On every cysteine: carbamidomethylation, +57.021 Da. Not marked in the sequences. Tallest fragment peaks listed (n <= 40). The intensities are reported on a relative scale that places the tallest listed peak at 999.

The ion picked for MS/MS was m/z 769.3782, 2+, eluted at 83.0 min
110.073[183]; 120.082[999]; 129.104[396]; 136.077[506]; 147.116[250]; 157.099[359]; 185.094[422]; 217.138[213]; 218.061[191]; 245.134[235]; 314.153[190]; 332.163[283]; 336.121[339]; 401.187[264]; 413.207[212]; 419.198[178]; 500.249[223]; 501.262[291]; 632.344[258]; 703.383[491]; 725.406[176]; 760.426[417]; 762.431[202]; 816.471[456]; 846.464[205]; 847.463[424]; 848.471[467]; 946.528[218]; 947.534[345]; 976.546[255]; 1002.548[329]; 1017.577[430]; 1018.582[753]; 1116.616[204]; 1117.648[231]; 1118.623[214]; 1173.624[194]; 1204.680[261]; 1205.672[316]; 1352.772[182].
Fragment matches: 120.082 imm F, 218.061 b2, 632.344 y5, 703.383 y6, 816.471 y7, 1002.548 y8, 1173.624 y10
Best hit: GCFGNWLATVEQR [99%]
Chemical formula: C67H100N20O20S
Monoisotopic mass: 1536.7143 Da
Error: +17.9 ppm
Matched intensity: 23%
Cleavages seen: 6 of 12
Taxon: Homo sapiens
Neutral mass: 1536.742 Da
Cleavage: one end was not made by the enzyme

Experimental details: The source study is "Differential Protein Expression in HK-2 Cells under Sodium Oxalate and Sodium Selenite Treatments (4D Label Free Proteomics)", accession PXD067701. Sample from Homo sapiens. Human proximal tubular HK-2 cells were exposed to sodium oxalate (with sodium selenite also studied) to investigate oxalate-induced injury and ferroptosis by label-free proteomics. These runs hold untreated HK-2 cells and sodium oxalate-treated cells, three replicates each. Sample details: strain: HK-2; material: cells. The protease here was trypsin. Run on Q Exactive, fragmented with HCD.